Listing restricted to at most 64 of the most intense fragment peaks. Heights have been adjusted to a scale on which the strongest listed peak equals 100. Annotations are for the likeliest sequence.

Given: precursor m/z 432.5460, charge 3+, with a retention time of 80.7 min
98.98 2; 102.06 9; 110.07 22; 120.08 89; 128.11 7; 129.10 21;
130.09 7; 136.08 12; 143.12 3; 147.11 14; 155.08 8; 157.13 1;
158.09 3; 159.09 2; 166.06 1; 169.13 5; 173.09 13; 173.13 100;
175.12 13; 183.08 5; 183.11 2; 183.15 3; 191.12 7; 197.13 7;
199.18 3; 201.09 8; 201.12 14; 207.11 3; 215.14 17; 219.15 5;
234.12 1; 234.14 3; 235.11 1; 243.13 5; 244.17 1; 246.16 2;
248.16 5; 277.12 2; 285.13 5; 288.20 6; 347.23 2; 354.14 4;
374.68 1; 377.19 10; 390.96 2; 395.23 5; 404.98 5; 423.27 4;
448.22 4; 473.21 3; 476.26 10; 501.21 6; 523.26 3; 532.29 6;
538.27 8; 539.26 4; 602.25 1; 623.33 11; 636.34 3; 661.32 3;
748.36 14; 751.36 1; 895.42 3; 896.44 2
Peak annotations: 147.11 y1; 248.16 y2; 395.23 y3; 532.29 y4; 661.32 y5; 748.36 y6; 374.68 y6^2; 448.22 y7^2; 201.12 b2; 129.10 y1-18; 130.09 y1-17; 183.11 b2-18; 173.13 a2; 173.09 EA-28 internal; 183.08 EA-18 internal; 201.09 EA internal; 207.11 FS-28 internal; 215.14 IE-28 internal; 235.11 FS internal; 243.13 IE internal; 285.13 HF internal; 354.14 SEH internal; 501.21 FSEH internal; 102.06 imm E; 110.07 imm H; 120.08 imm F
Possible identities: {"SIEAFSEHFTK": "99%"}
Chemical formula: C59H86N14O19 | Calculated monoisotopic mass: 1294.6194 Da | Mass error: -2.5 ppm | Intensity explained: 69% | Bond coverage: 8 of 10 | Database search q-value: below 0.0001 | Stretches of unproven order: S1-I2, E3-A4

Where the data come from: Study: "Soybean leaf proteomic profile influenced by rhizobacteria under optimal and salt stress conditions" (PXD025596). The sample analysed here came from Glycine max. Experimental condition: material: leaf; setting: growth chamber, vermiculite; time: 28 days after planting. For digestion, trypsin was used. Data were collected on Q Exactive HF.